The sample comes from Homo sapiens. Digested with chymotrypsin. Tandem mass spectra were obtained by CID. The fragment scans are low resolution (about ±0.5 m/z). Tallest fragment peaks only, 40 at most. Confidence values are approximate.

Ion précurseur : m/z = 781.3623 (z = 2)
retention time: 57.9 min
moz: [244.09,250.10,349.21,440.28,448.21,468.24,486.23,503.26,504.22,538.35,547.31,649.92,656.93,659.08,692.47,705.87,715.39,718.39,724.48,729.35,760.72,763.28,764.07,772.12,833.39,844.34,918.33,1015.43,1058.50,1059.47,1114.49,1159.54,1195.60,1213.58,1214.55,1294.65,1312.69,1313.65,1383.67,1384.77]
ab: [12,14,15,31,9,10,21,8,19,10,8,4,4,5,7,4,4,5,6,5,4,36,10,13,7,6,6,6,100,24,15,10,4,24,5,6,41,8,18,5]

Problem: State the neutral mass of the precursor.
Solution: It comes to 1560.710 Da, via (m/z − 1.00728) × 2.

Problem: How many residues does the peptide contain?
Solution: It contains 15 residues.

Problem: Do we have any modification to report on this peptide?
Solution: Yes, modified as follows: carbamidomethylation on C15.

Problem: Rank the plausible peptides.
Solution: {"SLDSTPQDGNVVVAC(cam)": "secure, 99%"}

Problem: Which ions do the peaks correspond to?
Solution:
250.10 y2
349.21 y3
448.21 y4
547.31 y5
718.39 y7
833.39 y8
1058.50 y10
1159.54 y11
504.22 b5
729.35 b7
844.34 b8
1015.43 b10
1114.49 b11
1213.58 b12
1312.69 b13
1383.67 b14
486.23 b5-H2O
1195.60 b12-H2O
1294.65 b13-H2O
772.12 precursor-H2O++
1059.47 y10 isotope
1214.55 b12 isotope
1313.65 b13 isotope
1384.77 b14 isotope

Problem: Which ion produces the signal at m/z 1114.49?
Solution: The peak at m/z 1114.49 is assigned to b11, which represents the first 11 residues (SLDSTPQDGNV), charge 1+.